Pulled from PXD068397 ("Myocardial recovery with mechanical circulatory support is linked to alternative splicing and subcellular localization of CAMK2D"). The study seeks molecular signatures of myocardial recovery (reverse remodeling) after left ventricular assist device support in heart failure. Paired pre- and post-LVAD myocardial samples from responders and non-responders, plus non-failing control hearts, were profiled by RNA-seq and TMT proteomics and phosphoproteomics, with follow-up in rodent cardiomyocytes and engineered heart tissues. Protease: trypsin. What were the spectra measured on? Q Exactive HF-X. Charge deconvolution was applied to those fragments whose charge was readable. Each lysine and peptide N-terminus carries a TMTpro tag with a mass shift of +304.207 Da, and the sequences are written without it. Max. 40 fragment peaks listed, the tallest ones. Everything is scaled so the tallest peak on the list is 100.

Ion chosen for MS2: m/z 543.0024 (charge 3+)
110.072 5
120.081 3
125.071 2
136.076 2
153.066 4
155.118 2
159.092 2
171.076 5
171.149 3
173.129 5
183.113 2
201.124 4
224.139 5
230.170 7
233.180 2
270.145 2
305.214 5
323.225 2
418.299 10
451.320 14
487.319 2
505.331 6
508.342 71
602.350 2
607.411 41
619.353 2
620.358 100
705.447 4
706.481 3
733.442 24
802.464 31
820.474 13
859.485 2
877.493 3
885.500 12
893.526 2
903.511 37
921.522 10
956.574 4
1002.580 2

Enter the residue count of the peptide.
Its length is 10 residues.

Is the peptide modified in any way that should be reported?
Modifications to report: none.

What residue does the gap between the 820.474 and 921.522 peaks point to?
With a residue mass of 101.048, threonine (T) matches the gap of 101.048.

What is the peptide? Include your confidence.
LSDISTVVGK
Confidence: 99%
Also possible: nothing close

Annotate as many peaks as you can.
451.320 [y1 +K] | 508.342 [y2 +G] | 607.411 [y3 +V] | 706.481 [y4 +V] | 418.299 [b1 +L] | 505.331 [b2 +S] | 620.358 [b3 +D] | 733.442 [b4 +I] | 820.474 [b5 +S] | 921.522 [b6 +T] | 487.319 [b2-H2O] | 602.350 [b3-H2O] | 802.464 [b5-H2O] | 903.511 [b6-H2O] | 1002.580 [b7-H2O] | 705.447 [a4] | 893.526 [a6] | 173.129 [int. IS-CO] | 183.113 [int. IS-H2O] | 201.124 [int. IS] | 305.214 [tag ion]

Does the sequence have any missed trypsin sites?
No, none.

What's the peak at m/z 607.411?
mz=607.411; ion=y3; description=the last 3 residues (VGK), charge 1+